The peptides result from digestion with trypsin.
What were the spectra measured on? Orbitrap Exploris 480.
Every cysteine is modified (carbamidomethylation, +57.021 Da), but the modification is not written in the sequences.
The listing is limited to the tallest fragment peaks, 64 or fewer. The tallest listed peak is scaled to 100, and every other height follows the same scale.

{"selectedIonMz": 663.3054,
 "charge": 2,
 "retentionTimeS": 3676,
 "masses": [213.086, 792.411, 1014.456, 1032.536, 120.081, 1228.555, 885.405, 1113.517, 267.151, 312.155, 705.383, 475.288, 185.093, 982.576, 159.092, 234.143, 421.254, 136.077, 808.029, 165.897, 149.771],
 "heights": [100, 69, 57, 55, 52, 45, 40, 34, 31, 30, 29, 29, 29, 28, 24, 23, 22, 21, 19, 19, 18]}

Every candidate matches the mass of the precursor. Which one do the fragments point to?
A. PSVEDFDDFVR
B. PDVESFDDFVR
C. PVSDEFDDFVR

Choice B, PDVESFDDFVR. Matching the b and y ions to the spectrum gives 3 for A, 7 for B and 2 for C.

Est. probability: 0.99
Fragment matches: 421.25 y3 +FVR | 885.41 y7 | 1014.46 y8 +E | 1113.52 y9 +V | 1228.56 y10 +D | 213.09 b2 +PD | 312.16 b3 +V | 185.09 a2 | 120.08 immonium F